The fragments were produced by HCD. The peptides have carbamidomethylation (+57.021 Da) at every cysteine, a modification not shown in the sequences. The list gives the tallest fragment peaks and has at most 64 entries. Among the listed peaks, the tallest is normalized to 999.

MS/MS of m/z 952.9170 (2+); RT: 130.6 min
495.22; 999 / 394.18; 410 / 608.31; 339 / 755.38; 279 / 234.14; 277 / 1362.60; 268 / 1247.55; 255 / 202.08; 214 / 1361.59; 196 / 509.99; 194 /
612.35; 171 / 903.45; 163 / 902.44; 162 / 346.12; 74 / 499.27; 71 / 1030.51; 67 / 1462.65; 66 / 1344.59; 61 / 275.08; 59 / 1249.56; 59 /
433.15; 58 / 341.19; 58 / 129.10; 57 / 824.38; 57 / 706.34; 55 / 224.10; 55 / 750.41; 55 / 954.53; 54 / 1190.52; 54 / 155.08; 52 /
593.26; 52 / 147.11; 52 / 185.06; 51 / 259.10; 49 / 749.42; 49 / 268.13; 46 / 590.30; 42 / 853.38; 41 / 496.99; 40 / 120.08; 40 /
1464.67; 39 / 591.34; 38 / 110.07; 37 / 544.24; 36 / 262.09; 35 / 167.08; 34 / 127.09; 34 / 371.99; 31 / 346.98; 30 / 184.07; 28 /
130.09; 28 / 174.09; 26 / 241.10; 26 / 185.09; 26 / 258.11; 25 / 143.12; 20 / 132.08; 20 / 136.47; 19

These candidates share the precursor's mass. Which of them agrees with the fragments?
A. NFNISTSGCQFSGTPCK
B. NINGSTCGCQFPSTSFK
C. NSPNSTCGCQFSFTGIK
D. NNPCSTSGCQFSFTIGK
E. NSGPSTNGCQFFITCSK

Answer: E
Matched b and y ions stand at 1 for A, 1 for B, 2 for C, 1 for D and 15 for E.

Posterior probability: 99%
Marked peaks: 147.11 y1; 234.14 y2; 394.18 y3; 495.22 y4; 608.31 y5; 755.38 y6; 902.44 y7; 1030.51 y8; 1190.52 y9; 1247.55 y10; 1361.59 y11; 1462.65 y12; 202.08 b2; 259.10 b3; 544.24 b6; 129.10 y1-H2O; 130.09 y1-NH3; 590.30 y5-H2O; 1344.59 y11-NH3; 184.07 b2-H2O; 185.06 b2-NH3; 241.10 b3-H2O; 174.09 a2; 127.09 int. GP-CO; 155.08 int. GP; 167.08 int. PS-H2O; 185.09 int. PS; 262.09 int. TC; 346.12 int. GCQ; 433.15 int. TNGC; 120.08 imm. F; 903.45 y7 iso1; 1362.60 y11 iso1